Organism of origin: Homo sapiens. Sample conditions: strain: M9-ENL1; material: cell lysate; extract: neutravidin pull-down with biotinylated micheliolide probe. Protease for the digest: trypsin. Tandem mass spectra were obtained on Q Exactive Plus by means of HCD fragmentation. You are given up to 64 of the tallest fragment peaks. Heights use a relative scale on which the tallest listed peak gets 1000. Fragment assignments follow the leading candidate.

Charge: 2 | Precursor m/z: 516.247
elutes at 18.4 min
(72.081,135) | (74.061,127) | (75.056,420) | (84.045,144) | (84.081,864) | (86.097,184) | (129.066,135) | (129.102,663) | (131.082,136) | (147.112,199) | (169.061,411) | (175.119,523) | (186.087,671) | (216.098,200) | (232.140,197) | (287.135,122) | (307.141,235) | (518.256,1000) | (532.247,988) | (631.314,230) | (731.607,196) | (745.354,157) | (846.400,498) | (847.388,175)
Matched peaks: y1 +R = 175.119 | y2 +G = 232.140 | y5 +GQD = 532.247 | y6 +V = 631.314 | y7 +N = 745.354 | y8 +T = 846.400 | b2 +GQ = 186.087 | b3 +T = 287.135 | b2-NH3 = 169.061 | TN internal = 216.098 | immonium V = 72.081 | immonium T = 74.061 | immonium Q-NH3 = 84.045
First choice: GQTNVGQDGR
Match probability: 0.99
Other possibilities: none in contention
Modifications: none
Bond coverage: 6 of 9
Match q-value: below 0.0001
Organism: Homo sapiens